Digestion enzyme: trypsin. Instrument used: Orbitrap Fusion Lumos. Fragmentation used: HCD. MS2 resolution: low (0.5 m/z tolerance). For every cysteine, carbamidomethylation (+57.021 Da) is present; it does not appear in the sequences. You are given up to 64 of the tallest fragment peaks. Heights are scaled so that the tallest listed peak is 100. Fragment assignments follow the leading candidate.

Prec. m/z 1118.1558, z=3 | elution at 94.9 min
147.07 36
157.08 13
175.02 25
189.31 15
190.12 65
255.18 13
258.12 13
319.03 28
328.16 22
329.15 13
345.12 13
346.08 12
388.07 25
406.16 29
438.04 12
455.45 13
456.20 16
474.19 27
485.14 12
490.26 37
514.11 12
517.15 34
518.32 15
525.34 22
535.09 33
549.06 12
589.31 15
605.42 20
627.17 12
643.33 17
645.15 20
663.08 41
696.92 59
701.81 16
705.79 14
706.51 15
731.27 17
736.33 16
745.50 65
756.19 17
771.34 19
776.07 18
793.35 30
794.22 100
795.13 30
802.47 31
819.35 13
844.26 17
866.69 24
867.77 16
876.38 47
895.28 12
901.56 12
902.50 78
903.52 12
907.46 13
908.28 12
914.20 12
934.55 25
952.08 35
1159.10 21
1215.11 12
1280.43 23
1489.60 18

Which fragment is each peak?
175.02 → y1 +R
490.26 → y4 +SVE
819.35 → y7 +LTD
876.38 → y8 +G
696.92 → y12++
1489.60 → y13 +P
745.50 → y13++
802.47 → y14++ +N
902.50 → y16++ +AE
952.08 → y17++ +V
1159.10 → y21++
1280.43 → y23++ +LE
190.12 → b1 +(ac)-M(ox)
319.03 → b2 +E
406.16 → b3 +S
535.09 → b4 +E
663.08 → b5 +Q
794.22 → b6 +M
157.08 → y1-H2O
793.35 → y14-H2O++
388.07 → b3-H2O
517.15 → b4-H2O
645.15 → b5-H2O
518.32 → b4-H2O 13C
795.13 → b6 13C

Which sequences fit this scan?
(ac)-M(ox)ESEQMLEGQTQVAENPHSEYGLTDSVER (firm)